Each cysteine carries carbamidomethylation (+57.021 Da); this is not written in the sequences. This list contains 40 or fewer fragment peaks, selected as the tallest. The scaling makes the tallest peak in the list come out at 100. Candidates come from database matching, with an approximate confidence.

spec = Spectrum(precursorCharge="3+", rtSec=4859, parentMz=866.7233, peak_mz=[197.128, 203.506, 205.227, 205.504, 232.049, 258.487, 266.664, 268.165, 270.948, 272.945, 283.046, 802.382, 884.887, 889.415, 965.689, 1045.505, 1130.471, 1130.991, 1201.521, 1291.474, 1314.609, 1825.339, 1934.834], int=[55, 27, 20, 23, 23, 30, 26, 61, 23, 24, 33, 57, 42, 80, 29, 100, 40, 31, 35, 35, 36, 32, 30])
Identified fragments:
y7	802.382
y8 +S	889.415
y10 +GV	1045.505
y17²⁺	884.887
y21²⁺	1130.471
y23²⁺ +AA	1201.521
b2 +PV	197.128
b3 +A	268.165
Ranked matches:
- PVAASMCIGPEGDMHGVSPAECAVR [0.90]
Molecular formula: C106H172N32O36S4; Calculated mass: 2597.1495 Da; Precursor error: -0.5 ppm; Matched intensity: 53%; Bonds covered: 7 of 24; Order not shown by the fragments: P1-V2, S5-I8, G9-H15, G16-V17, P19-R25

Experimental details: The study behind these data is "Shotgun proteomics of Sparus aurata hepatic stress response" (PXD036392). The origin of the sample is Sparus aurata. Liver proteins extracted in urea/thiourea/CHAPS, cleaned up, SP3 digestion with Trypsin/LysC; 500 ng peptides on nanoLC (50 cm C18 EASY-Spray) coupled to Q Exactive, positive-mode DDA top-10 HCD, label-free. Recorded for this sample: material: liver; trial: net handling; time: 45 days. Protein digestion was performed with trypsin. Measured on Q Exactive.